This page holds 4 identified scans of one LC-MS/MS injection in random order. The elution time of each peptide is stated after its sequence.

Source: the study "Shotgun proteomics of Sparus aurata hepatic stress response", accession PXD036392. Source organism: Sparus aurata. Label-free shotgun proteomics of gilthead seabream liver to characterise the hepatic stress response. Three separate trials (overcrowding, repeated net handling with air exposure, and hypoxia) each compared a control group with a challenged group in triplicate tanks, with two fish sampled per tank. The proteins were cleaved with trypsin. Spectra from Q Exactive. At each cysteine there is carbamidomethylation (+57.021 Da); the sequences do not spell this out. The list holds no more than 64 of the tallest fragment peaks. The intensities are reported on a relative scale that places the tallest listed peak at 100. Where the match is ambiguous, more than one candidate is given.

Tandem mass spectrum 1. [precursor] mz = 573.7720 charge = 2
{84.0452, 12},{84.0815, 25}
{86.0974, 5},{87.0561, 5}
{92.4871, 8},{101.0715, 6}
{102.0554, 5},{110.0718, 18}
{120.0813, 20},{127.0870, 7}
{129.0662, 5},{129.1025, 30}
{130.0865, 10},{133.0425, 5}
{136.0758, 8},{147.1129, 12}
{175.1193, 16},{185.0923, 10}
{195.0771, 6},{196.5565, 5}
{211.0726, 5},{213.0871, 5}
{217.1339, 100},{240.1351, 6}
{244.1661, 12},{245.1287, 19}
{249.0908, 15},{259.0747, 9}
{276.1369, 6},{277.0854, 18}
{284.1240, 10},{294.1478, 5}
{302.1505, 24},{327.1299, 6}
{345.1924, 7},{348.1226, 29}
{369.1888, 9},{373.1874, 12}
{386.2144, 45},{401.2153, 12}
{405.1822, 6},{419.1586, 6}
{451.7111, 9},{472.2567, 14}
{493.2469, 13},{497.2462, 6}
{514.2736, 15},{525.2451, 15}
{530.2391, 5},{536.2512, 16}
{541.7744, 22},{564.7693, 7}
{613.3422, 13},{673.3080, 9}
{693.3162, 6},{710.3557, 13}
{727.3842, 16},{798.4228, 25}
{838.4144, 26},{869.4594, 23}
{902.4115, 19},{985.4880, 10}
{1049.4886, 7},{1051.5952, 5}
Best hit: PFGATHNQM[Oxidation]K, probability 99%
Labelled peaks:
ion	m/z
Q-17 immonium	84.0452
K-17 immonium	84.0815
N immonium	87.0561
Q immonium	101.0715
H immonium	110.0718
F immonium	120.0813
y1-18	129.1025
y1-17	130.0865
y1	147.1129
a2	217.1339
b2	245.1287
y2-18	276.1369
y2	294.1478
b3	302.1505
a4	345.1924
b4	373.1874
y3-17	405.1822
y8^2+	451.7111
y9-64^2+	493.2469
y9^2+	525.2451
y4	536.2512
precursor-64^2+	541.7744
precursor-18^2+	564.7693
y5	673.3080
y6-64	710.3557
y8-64	838.4144
y8	902.4115
y9-64	985.4880
y9	1049.4886
RT: 19.5 min

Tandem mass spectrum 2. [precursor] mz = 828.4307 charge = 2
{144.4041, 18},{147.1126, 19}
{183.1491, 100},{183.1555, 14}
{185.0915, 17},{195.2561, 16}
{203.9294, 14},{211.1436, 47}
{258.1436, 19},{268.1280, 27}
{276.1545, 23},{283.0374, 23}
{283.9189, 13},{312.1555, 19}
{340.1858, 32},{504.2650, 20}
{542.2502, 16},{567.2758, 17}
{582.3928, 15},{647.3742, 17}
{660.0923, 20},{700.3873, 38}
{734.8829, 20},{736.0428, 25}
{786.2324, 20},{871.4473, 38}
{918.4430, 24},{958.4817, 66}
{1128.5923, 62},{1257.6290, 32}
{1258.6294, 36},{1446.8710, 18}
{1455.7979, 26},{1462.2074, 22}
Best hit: TSPIEGLSGNPVDLEK, probability 99%
Labelled peaks:
ion	m/z
y1	147.1126
a3	258.1436
b3-18	268.1280
y2	276.1545
internal PVD	312.1555
internal PIE	340.1858
y4	504.2650
b6-18	567.2758
y6	700.3873
y8	871.4473
y9	958.4817
y11	1128.5923
y12	1257.6290
y12 M+1	1258.6294
RT: 90.1 min

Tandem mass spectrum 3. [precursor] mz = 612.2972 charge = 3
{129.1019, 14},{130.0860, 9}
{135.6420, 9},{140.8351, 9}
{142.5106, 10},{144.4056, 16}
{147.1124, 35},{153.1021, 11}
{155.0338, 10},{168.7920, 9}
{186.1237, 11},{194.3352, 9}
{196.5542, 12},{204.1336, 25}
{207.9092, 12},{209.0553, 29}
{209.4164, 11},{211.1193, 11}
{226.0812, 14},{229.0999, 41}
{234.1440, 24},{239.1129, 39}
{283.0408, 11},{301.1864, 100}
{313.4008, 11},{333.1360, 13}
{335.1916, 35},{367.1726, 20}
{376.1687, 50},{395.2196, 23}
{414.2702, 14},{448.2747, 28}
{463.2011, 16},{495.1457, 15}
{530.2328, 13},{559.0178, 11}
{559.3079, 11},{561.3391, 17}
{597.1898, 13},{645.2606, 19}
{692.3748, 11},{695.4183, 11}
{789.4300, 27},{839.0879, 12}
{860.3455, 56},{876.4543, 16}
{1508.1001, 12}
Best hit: THQYDTNVSPMFIPGK, probability 99%
Labelled peaks:
ion	m/z
y1-18	129.1019
y1-17	130.0860
y1	147.1124
y2-18	186.1237
y2	204.1336
a2	211.1193
internal PM	229.0999
b2	239.1129
y3	301.1864
b3	367.1726
internal PMF	376.1687
y7^2+	395.2196
y4	414.2702
internal SPMF	463.2011
b4	530.2328
y5	561.3391
b5	645.2606
y6	692.3748
y7	789.4300
b7	860.3455
y8	876.4543
RT: 71.9 min

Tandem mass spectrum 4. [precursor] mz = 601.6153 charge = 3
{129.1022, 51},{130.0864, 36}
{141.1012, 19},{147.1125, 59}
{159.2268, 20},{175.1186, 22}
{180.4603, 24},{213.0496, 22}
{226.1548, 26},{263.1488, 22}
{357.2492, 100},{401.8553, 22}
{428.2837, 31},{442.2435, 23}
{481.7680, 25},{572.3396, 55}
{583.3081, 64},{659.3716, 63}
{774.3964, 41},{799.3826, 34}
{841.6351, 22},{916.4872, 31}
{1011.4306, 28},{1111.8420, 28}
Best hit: KPDEITDDDDSGSAPLK, probability 99%
Labelled peaks:
ion	m/z
y1-18	129.1022
y1-17	130.0864
y1	147.1125
b2	226.1548
y3	357.2492
y4	428.2837
y6	572.3396
b5	583.3081
y7	659.3716
y8	774.3964
b7	799.3826
b9-18	1011.4306
RT: 31.4 min